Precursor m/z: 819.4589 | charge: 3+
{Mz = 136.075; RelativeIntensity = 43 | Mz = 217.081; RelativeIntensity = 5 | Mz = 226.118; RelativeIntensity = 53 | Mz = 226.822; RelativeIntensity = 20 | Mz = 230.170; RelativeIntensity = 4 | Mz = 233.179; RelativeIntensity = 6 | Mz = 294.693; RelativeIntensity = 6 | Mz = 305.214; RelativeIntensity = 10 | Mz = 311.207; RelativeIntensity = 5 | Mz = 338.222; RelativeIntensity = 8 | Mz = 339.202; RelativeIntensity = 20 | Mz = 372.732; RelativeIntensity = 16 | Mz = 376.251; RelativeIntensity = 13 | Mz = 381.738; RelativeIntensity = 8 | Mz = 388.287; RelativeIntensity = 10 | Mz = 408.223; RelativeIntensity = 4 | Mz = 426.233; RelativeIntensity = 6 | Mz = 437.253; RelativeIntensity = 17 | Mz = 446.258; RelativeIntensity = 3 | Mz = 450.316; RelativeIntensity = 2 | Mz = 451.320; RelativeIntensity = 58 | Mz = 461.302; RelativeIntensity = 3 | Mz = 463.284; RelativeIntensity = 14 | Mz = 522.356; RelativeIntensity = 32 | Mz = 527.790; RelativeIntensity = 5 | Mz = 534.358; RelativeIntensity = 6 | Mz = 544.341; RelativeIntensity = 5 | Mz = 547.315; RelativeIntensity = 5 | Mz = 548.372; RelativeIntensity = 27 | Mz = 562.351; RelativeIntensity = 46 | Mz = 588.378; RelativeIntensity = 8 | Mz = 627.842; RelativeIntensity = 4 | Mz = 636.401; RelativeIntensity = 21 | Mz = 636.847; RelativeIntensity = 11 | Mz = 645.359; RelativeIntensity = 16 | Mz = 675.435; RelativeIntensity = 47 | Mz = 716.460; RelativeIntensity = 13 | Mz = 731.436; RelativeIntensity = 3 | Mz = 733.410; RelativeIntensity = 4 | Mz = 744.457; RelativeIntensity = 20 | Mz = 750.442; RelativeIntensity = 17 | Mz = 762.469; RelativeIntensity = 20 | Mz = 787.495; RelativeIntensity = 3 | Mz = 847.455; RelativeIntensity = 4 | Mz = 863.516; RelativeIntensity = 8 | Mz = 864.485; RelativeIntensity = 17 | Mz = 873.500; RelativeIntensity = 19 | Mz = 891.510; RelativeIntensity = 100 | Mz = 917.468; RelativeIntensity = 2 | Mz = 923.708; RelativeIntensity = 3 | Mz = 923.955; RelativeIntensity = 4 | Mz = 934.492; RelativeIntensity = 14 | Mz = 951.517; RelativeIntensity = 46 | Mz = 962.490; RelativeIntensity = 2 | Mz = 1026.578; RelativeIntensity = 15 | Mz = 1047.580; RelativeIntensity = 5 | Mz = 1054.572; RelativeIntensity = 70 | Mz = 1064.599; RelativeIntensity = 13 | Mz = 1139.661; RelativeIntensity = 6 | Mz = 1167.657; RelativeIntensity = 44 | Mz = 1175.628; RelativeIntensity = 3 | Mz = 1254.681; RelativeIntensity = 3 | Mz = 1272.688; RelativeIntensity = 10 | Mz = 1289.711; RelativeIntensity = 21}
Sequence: (tmtpro)-ASVLSEYLPQISNNNAK(tmtpro) - very strong
Precursor mass error: -0.8 ppm; Matched intensity: 82%; Backbone bonds with an ion: 15 of 16; Protein: Bifunctional protein GlmU (glmU, Q6MHV9); Residues: 173-189; Organism: Bdellovibrio bacteriovorus; Neutral mass: 2455.355 Da; Order not fixed by the main ion series: P9-Q10
Labelled peaks:
{Mz = 136.075; RelativeIntensity = 43; ann = immonium Y | Mz = 217.081; RelativeIntensity = 5; ann = int(SE) | Mz = 226.118; RelativeIntensity = 53; ann = int(PQ) | Mz = 226.822; RelativeIntensity = 20; ann = unassigned | Mz = 230.170; RelativeIntensity = 4; ann = unassigned | Mz = 233.179; RelativeIntensity = 6; ann = unassigned | Mz = 294.693; RelativeIntensity = 6; ann = unassigned | Mz = 305.214; RelativeIntensity = 10; ann = tag ion | Mz = 311.207; RelativeIntensity = 5; ann = unassigned | Mz = 338.222; RelativeIntensity = 8; ann = unassigned | Mz = 339.202; RelativeIntensity = 20; ann = int(LPQ) | Mz = 372.732; RelativeIntensity = 16; ann = unassigned | Mz = 376.251; RelativeIntensity = 13; ann = b1 | Mz = 381.738; RelativeIntensity = 8; ann = unassigned | Mz = 388.287; RelativeIntensity = 10; ann = unassigned | Mz = 408.223; RelativeIntensity = 4; ann = unassigned | Mz = 426.233; RelativeIntensity = 6; ann = int(PQIS) | Mz = 437.253; RelativeIntensity = 17; ann = unassigned | Mz = 446.258; RelativeIntensity = 3; ann = unassigned | Mz = 450.316; RelativeIntensity = 2; ann = unassigned | Mz = 451.320; RelativeIntensity = 58; ann = y1 | Mz = 461.302; RelativeIntensity = 3; ann = unassigned | Mz = 463.284; RelativeIntensity = 14; ann = b2 | Mz = 522.356; RelativeIntensity = 32; ann = y2 | Mz = 527.790; RelativeIntensity = 5; ann = unassigned | Mz = 534.358; RelativeIntensity = 6; ann = a3 | Mz = 544.341; RelativeIntensity = 5; ann = b3-H2O | Mz = 547.315; RelativeIntensity = 5; ann = unassigned | Mz = 548.372; RelativeIntensity = 27; ann = unassigned | Mz = 562.351; RelativeIntensity = 46; ann = b3 | Mz = 588.378; RelativeIntensity = 8; ann = unassigned | Mz = 627.842; RelativeIntensity = 4; ann = unassigned | Mz = 636.401; RelativeIntensity = 21; ann = y3 | Mz = 636.847; RelativeIntensity = 11; ann = y9-NH3++ | Mz = 645.359; RelativeIntensity = 16; ann = y9++ | Mz = 675.435; RelativeIntensity = 47; ann = b4 | Mz = 716.460; RelativeIntensity = 13; ann = unassigned | Mz = 731.436; RelativeIntensity = 3; ann = unassigned | Mz = 733.410; RelativeIntensity = 4; ann = y4-NH3 | Mz = 744.457; RelativeIntensity = 20; ann = b5-H2O | Mz = 750.442; RelativeIntensity = 17; ann = y4 | Mz = 762.469; RelativeIntensity = 20; ann = b5 | Mz = 787.495; RelativeIntensity = 3; ann = unassigned | Mz = 847.455; RelativeIntensity = 4; ann = y5-NH3 | Mz = 863.516; RelativeIntensity = 8; ann = a6 | Mz = 864.485; RelativeIntensity = 17; ann = y5 | Mz = 873.500; RelativeIntensity = 19; ann = b6-H2O | Mz = 891.510; RelativeIntensity = 100; ann = b6 | Mz = 917.468; RelativeIntensity = 2; ann = unassigned | Mz = 923.708; RelativeIntensity = 3; ann = unassigned | Mz = 923.955; RelativeIntensity = 4; ann = unassigned | Mz = 934.492; RelativeIntensity = 14; ann = y6-NH3 | Mz = 951.517; RelativeIntensity = 46; ann = y6 | Mz = 962.490; RelativeIntensity = 2; ann = unassigned | Mz = 1026.578; RelativeIntensity = 15; ann = a7 | Mz = 1047.580; RelativeIntensity = 5; ann = y7-NH3 | Mz = 1054.572; RelativeIntensity = 70; ann = b7 | Mz = 1064.599; RelativeIntensity = 13; ann = y7 | Mz = 1139.661; RelativeIntensity = 6; ann = a8 | Mz = 1167.657; RelativeIntensity = 44; ann = b8 | Mz = 1175.628; RelativeIntensity = 3; ann = y8-NH3 | Mz = 1254.681; RelativeIntensity = 3; ann = unassigned | Mz = 1272.688; RelativeIntensity = 10; ann = y9-NH3 | Mz = 1289.711; RelativeIntensity = 21; ann = y9}

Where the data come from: Taxonomy: Bdellovibrio bacteriovorus HD100. Recorded for this sample: strain: HD100 and K-12 MG1655; material: cell pellet; genotype: wild type; medium: Ca/HEPES buffer. Enzymatic digestion was performed using trypsin. Analysis was carried out on Orbitrap Fusion Lumos.